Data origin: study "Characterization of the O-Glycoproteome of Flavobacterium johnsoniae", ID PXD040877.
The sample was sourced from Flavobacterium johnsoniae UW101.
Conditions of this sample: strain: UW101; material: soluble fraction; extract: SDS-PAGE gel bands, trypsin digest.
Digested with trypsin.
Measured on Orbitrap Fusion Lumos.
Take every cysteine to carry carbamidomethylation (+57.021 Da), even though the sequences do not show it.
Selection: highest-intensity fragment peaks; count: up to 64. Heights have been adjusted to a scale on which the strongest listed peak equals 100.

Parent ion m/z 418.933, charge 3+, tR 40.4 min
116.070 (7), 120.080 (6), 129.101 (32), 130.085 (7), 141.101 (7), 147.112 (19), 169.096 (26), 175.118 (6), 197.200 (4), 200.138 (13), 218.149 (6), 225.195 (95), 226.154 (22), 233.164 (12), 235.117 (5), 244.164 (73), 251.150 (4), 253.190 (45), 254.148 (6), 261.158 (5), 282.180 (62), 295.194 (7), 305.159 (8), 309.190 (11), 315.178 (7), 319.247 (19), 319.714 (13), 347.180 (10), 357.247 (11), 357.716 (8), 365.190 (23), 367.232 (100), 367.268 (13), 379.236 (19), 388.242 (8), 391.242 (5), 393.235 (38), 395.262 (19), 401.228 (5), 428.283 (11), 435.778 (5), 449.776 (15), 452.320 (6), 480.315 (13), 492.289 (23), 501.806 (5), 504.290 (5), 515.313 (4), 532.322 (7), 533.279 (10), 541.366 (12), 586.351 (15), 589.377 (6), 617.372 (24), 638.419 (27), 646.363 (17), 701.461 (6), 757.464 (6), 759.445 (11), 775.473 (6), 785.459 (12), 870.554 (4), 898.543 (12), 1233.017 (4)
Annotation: {"y1": 147.112, "y2": 244.164, "y3": 357.247, "y5": 541.366, "y6": 638.419, "y6^2": 319.714, "y7": 775.473, "y7^2": 388.242, "y9^2": 501.806, "b2": 253.190, "b3": 367.232, "b4": 480.315, "b5": 617.372, "b5^2": 309.190, "b6^2": 357.716, "b7": 785.459, "b7^2": 393.235, "b8": 898.543, "b8^2": 449.776, "y1-18": 129.101, "y1-17": 130.085, "y2-18": 226.154, "y4-18": 452.320, "a2": 225.195, "a5": 589.377, "a7": 757.464, "a8": 870.554, "internal-PA-28": 141.101, "internal-PA": 169.096, "internal-HP": 235.117, "internal-IH": 251.150, "internal-PAL": 282.180, "internal-NIH": 365.190, "internal-PALL": 395.262}
Ranking:
- (+26.02)-IINIHPALLPK (85%)
Intensity explained: 74%; Bond coverage: 9 of 10; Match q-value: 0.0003; Species: Flavobacterium johnsoniae; Residues the ladder does not order: I1-I2